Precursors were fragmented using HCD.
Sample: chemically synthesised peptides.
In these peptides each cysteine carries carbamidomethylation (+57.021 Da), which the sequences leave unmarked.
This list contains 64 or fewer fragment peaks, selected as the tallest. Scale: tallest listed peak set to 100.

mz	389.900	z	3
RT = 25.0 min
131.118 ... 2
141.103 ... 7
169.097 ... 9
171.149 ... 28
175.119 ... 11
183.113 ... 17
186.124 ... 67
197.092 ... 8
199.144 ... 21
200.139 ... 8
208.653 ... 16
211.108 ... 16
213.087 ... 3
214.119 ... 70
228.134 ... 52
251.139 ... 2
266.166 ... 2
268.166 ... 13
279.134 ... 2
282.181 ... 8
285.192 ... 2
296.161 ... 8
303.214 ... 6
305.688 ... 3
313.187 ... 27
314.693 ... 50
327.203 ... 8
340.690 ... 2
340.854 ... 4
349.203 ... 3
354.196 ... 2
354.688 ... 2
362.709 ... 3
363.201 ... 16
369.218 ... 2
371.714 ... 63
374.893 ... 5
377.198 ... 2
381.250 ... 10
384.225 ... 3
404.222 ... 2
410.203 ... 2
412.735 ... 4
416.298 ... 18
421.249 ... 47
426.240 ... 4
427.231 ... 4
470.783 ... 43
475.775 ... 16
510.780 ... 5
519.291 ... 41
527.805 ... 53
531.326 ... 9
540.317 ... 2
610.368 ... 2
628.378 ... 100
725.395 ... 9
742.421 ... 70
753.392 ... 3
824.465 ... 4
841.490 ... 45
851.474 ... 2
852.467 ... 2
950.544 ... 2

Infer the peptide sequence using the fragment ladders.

The precursor sits at m/z 389.900 with charge 3+, so the neutral mass is 1166.678 Da.

y-ion series, C-terminus onward, starting at 19.018 (water plus a proton):
y1 175.119: +156.101 = R
y2 303.214: +128.095 = K
y3 416.298: +113.084 = L/I
y4 531.326: +115.028 = D
y5 628.378: +97.052 = P
y6 742.421: +114.043 = N
y7 841.490: +99.069 = V
Last y ion to whole peptide (MH+): 326.20 = a gap of unknown composition

b ions in order from the N-terminus, measured from a proton (1.007):
b2 228.134: +227.127 = tentatively A + R, or L/I + N, or Q + V, order unknown
b3 327.203: +99.069 = V
b5 540.317: +213.114 = tentatively G + R, or N + V, order unknown

Result: (227.127 Da)VVNPDLKR, incomplete where a mass is shown. Read L as L or I.

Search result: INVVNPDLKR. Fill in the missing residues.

The gap of 227.127 is IN, calculated 227.127.
The peptide's calculated mass is 1166.677 Da.

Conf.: almost certain
Fragment annotation: int. VV-CO (171.149), y1 (175.119), int. NV-CO (186.124), int. VV (199.144), a2 (200.139), y3 2+ (208.653), b2-NH3 (211.108), int. PD (213.087), int. NV (214.119), b2 (228.134), y4 2+ (266.166), y2 (303.214), y5-H2O 2+ (305.688), int. NVV (313.187), y5 2+ (314.693), b3 (327.203), y6-H2O 2+ (362.709), y6-NH3 2+ (363.201), y6 2+ (371.714), prec-NH3 3+ (384.225), y7-NH3 2+ (412.735), y3 (416.298), y7 2+ (421.249), int. NVVN (427.231), y8 2+ (470.783), y9-NH3 2+ (519.291), y9 2+ (527.805), y4 (531.326), b5 (540.317), y5-H2O (610.368), y5 (628.378), y6-NH3 (725.395), y6 (742.421), y7-NH3 (824.465), y7 (841.490)